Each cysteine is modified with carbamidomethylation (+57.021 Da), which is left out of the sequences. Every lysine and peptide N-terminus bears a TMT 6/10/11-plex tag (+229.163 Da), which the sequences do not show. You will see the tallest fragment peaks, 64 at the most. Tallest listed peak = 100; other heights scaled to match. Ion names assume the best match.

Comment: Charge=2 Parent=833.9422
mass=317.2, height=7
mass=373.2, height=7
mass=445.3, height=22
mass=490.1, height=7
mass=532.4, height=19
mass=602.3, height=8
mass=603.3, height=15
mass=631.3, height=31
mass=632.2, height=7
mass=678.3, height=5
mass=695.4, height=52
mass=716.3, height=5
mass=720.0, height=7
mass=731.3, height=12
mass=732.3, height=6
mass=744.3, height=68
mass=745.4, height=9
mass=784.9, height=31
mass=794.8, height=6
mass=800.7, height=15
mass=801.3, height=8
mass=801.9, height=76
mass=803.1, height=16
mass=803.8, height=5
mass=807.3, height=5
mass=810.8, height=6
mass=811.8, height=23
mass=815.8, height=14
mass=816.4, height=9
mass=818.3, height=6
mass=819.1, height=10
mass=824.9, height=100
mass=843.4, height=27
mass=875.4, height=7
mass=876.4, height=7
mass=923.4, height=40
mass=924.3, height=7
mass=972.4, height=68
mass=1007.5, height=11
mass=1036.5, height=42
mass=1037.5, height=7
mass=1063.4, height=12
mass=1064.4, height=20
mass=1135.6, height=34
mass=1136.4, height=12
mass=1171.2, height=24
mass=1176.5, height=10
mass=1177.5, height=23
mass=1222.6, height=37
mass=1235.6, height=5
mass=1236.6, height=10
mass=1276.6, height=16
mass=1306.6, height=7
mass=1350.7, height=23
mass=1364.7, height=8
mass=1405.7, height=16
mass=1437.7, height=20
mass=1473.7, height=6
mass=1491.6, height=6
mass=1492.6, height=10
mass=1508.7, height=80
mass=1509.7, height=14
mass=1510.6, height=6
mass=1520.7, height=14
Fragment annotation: 317.2 b1, 445.3 b2, 603.3 a3, 631.3 b3, 632.2 b3 iso1, 678.3 y5-NH3, 695.4 y5, 716.3 a4, 744.3 b4, 745.4 b4 iso1, 807.3 y6-NH3, 824.9 parent-H2O^2, 843.4 b5, 923.4 y7, 924.3 y7 iso1, 972.4 b6, 1036.5 y8, 1037.5 y8 iso1, 1135.6 b7, 1222.6 y9, 1236.6 b8, 1350.7 y10, 1364.7 b9, 1492.6 b10
ID: SQWLVEYTQQR
Probability: 99%
PTMs: only the fixed ones; Chemical formula: C72[13C]4H116N19[15N]O22; Calculated mass: 1665.8678 Da; Precursor error: +1.3 ppm; Share of listed intensity explained: 51%; Bonds covered: 10 of 10; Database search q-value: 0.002; Taxon: Escherichia coli; Specificity: one end was not made by the enzyme

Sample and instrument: The material is from Escherichia coli. Digested with trypsin. For these measurements the instrument was Orbitrap Fusion and fragmentation was done by CID. Fragment m/z values are accurate only to about 0.5.